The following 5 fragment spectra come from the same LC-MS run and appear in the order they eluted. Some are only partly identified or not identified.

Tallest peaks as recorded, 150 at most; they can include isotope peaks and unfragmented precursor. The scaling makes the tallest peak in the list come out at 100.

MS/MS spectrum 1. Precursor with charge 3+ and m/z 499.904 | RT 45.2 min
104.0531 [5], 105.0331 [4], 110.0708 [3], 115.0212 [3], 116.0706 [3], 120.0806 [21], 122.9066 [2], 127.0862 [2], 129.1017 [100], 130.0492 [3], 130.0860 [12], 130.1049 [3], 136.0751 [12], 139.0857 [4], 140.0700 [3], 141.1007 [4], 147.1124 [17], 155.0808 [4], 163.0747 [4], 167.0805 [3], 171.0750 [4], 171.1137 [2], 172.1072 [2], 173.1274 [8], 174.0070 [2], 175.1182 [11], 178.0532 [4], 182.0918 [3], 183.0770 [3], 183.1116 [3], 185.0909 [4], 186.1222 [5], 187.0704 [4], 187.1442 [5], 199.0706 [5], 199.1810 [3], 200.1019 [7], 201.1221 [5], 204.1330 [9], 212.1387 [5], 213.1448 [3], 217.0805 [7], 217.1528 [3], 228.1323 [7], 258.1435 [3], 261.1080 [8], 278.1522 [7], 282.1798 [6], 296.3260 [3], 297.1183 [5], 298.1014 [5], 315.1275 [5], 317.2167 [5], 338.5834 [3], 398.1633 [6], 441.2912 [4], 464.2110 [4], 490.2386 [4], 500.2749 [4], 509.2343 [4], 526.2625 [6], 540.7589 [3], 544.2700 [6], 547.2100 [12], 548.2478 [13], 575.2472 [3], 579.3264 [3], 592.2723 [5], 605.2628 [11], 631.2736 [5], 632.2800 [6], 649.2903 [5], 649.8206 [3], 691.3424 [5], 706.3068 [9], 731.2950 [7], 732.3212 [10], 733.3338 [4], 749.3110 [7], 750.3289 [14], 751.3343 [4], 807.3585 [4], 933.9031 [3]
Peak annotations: y1 +K at 147.1124; y2 +M at 278.1522; y4 +AD at 464.2110; y5 +Q at 592.2723; y6 +V at 691.3424; b3 +[+57.0215]-RFE at 490.2386; b4 +D at 605.2628; b5 +T at 706.3068; b6 +T at 807.3585; y1-H2O at 129.1017; y1-NH3 at 130.0860; y5-NH3 at 575.2472; b8-NH3(2+) at 509.2343; QAD internal at 315.1275; imm(M) at 104.0531; imm(F) at 120.0806; y1-H2O M+1 at 130.1049
Best match: [+57.0215]-RFEDTTVQADMK - favoured, 70%

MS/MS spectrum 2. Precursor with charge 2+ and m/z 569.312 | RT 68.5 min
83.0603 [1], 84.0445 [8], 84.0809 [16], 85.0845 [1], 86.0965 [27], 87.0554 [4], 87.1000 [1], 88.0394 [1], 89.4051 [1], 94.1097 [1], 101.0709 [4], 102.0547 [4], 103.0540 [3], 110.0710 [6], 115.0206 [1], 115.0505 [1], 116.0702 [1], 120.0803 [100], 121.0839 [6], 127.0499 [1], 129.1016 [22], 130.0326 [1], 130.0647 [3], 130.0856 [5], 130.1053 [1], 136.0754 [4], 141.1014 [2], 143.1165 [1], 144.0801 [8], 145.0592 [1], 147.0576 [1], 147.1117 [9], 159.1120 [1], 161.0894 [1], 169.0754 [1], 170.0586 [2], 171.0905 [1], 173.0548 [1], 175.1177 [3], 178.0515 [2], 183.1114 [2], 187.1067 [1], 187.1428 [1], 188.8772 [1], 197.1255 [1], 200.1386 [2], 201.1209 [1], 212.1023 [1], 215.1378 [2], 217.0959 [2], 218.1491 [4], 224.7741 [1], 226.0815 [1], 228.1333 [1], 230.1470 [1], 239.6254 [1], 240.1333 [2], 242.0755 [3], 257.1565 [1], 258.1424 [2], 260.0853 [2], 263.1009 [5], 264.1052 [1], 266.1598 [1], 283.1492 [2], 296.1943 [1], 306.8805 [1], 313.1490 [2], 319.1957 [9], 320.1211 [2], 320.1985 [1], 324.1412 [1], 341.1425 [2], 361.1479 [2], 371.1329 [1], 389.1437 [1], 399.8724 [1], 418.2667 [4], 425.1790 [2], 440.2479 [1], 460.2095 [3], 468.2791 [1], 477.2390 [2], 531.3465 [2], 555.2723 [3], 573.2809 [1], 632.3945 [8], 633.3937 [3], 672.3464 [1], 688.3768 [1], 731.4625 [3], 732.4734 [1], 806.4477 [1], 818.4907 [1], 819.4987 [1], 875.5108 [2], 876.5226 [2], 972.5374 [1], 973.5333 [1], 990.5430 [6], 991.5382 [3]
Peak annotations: y1 +K at 147.1117; y2 +A at 218.1491; y3 +T at 319.1957; y4 +V at 418.2667; y5 +L at 531.3465; y6 +T at 632.3945; y7 +V at 731.4625; y8 +S at 818.4907; y9 +G at 875.5108; y10 +N[+0.9840] at 990.5430; b2 +FN[+0.9840] at 263.1009; b3 +G at 320.1211; y1-H2O at 129.1016; y1-NH3 at 130.0856; y2-H2O at 200.1386; y2-NH3 at 201.1209; y10-H2O at 972.5374; b4-H2O at 389.1437; GS-H2O internal at 127.0499; GS internal at 145.0592; SV-CO internal at 159.1120; N[+0.9840]G internal at 173.0548; SV internal at 187.1067; TL-CO internal at 187.1428; TL-H2O internal at 197.1255; TL internal at 215.1378; N[+0.9840]GS-H2O internal at 242.0755; N[+0.9840]GS internal at 260.0853; imm(K-NH3) at 84.0809; imm(L/I) at 86.0965; imm(F) at 120.0803; imm(K-NH3) M+1 at 85.0845; imm(L/I) M+1 at 87.1000; imm(F) M+1 at 121.0839; b2 M+1 at 264.1052; y3 M+1 at 320.1985; y6 M+1 at 633.3937; y8 M+1 at 819.4987; y10-H2O M+1 at 973.5333; y10 M+1 at 991.5382
Best match: FN[+0.9840]GSVTLVTAK - secure, 99%
Modified residues: deamidation on N2 | Calculated mass: 1136.6077 Da | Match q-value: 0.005

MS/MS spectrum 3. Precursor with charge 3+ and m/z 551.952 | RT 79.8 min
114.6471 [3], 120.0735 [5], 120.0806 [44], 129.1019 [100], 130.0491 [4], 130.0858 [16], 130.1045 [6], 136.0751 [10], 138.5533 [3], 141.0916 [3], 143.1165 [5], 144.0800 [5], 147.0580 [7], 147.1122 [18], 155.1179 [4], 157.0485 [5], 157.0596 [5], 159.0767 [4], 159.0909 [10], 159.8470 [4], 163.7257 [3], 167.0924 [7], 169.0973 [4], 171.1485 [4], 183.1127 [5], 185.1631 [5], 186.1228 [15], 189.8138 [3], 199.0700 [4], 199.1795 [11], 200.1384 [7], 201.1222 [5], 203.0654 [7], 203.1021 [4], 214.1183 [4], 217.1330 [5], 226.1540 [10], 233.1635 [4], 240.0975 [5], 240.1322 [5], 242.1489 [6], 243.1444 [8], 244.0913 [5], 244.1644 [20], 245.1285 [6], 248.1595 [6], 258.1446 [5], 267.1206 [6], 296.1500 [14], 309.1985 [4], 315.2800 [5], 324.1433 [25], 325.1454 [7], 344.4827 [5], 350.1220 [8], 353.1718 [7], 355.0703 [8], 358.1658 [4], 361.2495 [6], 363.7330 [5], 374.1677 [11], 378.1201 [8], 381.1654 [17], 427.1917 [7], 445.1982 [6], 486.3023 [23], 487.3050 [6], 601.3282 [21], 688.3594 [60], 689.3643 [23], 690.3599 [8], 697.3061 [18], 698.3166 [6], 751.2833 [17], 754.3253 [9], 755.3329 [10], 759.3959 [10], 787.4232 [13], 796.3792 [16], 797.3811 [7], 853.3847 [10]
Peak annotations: y1 +K at 147.1122; y2 +P at 244.1644; y5 +GGK at 486.3023; y6 +D at 601.3282; y7 +S at 688.3594; b2 +[+57.0215]-HW at 381.1654; b5 +PFE at 754.3253; y1-H2O at 129.1019; y1-NH3 at 130.0858; y2-H2O at 226.1540; a1 at 167.0924; a2 at 353.1718; GGK internal at 243.1444; PFE internal at 374.1677; imm(F) at 120.0806; imm(W) at 159.0909; y1-H2O M+1 at 130.1045; y5 M+1 at 487.3050; y7 M+1 at 689.3643
Best match: [+57.0215]-HWPFEVISDGGKPK - outside chance, 25%

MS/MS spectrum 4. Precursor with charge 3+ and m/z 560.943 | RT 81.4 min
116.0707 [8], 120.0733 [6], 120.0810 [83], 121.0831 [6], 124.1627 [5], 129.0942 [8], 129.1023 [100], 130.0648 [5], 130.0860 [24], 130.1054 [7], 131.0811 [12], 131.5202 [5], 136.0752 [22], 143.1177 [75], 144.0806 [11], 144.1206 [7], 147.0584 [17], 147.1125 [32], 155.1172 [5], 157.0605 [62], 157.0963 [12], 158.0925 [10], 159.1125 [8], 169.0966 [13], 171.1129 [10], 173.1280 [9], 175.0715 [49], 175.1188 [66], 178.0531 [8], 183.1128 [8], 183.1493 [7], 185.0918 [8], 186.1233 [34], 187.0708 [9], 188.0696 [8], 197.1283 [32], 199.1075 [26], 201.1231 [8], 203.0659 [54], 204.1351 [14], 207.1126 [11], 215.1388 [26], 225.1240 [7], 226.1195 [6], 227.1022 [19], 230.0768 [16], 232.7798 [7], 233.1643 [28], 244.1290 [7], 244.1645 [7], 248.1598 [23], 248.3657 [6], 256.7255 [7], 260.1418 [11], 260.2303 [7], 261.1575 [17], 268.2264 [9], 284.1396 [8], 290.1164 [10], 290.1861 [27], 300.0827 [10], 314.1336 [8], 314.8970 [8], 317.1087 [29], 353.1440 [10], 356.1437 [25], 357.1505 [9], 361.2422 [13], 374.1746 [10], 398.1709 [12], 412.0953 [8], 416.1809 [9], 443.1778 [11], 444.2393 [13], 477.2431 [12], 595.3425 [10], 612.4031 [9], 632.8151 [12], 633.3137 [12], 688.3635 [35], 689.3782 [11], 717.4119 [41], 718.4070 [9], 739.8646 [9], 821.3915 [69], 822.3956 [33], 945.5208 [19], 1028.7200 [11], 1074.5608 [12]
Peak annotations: y1 +R at 175.1188; y3(2+) +FE at 226.1195; y6 +PWS at 821.3915; y9(2+) +C[+71.0371]LR at 632.8151; b2 +SD at 203.0659; b3 +N at 317.1087; b4 +V at 416.1809; y1-NH3 at 158.0925; b3-NH3 at 300.0827; b4-H2O at 398.1709; a2 at 175.0715; C[+71.0371]LR internal at 444.2393; imm(F) at 120.0810; imm(F) M+1 at 121.0831; y9(2+) M+1 at 633.3137; y6 M+1 at 822.3956
Best match: SDNVC[+71.0371]LRPWSFER via the M+1 peak - probable, 95%
Modified residues: propionamide on C5 | Calculated mass: 1678.7886 Da | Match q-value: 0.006 | From protein: Cuticlin-1 (A0A8R2A5S8) | Location: 120-132

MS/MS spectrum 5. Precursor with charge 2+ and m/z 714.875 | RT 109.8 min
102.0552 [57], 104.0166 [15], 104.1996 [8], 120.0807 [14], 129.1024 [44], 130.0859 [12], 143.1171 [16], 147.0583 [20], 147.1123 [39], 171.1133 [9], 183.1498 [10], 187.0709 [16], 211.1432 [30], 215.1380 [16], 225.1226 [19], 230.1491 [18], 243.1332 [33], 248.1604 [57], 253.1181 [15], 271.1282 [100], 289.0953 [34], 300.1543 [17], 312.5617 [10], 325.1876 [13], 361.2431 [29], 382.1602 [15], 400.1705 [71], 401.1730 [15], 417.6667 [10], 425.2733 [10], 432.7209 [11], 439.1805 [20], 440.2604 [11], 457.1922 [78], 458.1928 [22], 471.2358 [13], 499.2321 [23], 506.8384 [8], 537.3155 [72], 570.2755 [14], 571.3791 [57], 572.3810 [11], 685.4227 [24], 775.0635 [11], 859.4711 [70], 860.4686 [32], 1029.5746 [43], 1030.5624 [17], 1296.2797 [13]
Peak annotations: y1 +K at 147.1123; y2 +T at 248.1604; y3 +I at 361.2431; y5 +PI at 571.3791; y6 +N at 685.4227; y7 +C[+71.0371] at 859.4711; y9 +GI at 1029.5746; b2 +[+27.9949]-EL at 271.1282; b3 +E at 400.1705; b4 +G at 457.1922; b5 +I at 570.2755; y1-H2O at 129.1024; y1-NH3 at 130.0859; y2-H2O at 230.1491; b2-H2O at 253.1181; b3-H2O at 382.1602; b4-H2O at 439.1805; a2 at 243.1332; GI-CO internal at 143.1171; GI internal at 171.1133; PI-CO internal at 183.1498; EG internal at 187.0709; PI internal at 211.1432; IT internal at 215.1380; C[+71.0371]N internal at 289.0953; LEG internal at 300.1543; NPI internal at 325.1876; PIIT internal at 425.2733; IC[+71.0371]NP internal at 499.2321; imm(E) at 102.0552; b3 M+1 at 401.1730; b4 M+1 at 458.1928; y5 M+1 at 572.3810; y7 M+1 at 860.4686
Best match: [+27.9949]-ELEGIC[+71.0371]NPIITK - probable, 85%
Modified residues: formylation on the N-terminus and propionamide on C6 | Calculated mass: 1427.7330 Da | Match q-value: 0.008

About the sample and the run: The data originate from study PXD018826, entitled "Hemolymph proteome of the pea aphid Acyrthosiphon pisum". The sample under study is from Acyrthosiphon pisum. Proteolytic enzyme: trypsin. Instrument: Q Exactive.